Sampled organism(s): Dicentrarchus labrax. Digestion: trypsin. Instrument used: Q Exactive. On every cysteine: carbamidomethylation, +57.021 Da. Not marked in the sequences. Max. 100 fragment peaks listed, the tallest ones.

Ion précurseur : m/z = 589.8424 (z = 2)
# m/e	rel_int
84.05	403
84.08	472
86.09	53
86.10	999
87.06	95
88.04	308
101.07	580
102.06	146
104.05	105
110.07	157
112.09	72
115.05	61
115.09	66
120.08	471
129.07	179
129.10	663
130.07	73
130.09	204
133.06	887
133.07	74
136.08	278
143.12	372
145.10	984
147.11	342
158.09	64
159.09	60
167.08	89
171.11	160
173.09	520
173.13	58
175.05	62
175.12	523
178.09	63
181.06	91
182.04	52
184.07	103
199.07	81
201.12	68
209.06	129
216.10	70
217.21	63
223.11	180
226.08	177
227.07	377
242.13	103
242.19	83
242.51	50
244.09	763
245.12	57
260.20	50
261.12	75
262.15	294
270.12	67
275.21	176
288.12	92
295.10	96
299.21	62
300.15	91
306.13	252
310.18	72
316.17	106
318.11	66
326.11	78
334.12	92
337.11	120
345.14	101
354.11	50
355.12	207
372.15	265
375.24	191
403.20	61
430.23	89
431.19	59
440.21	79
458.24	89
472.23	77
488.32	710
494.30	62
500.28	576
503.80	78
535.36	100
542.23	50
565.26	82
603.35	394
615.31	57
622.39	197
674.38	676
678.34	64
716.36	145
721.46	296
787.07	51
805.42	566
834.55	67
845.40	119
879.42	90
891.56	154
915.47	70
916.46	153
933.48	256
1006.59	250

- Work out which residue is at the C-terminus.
  K, lysine.

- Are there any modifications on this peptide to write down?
  Negative.

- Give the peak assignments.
  m/z 147.11: y1+
m/z 275.21: y2+
m/z 535.36: y4+
m/z 622.39: y5+
m/z 721.46: y6+
m/z 834.55: y7+
m/z 891.56: y8+
m/z 1006.59: y9+
m/z 503.80: y9++
m/z 173.09: b2+
m/z 288.12: b3+
m/z 345.14: b4+
m/z 129.10: y1-H2O+
m/z 130.09: y1-NH3+
m/z 440.21: b5-H2O+
m/z 145.10: a2+
m/z 244.09: internal ADG
m/z 84.08: imm(K-NH3)
m/z 86.10: imm(L/I)
m/z 88.04: imm(D)
m/z 120.08: imm(F)

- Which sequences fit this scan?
  1. TADGIVSFLKK, 99%

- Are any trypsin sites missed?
  1 missed, following K10.

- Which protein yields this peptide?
  Protein disulfide-isomerase (pdia3, A0A8C4DMZ4), residues 117 to 127 (not unique: other genes encoding it, 1).

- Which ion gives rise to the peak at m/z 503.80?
  m/z 503.80 is assigned as y9++, that is, the last 9 residues (DGIVSFLKK), charge 2+.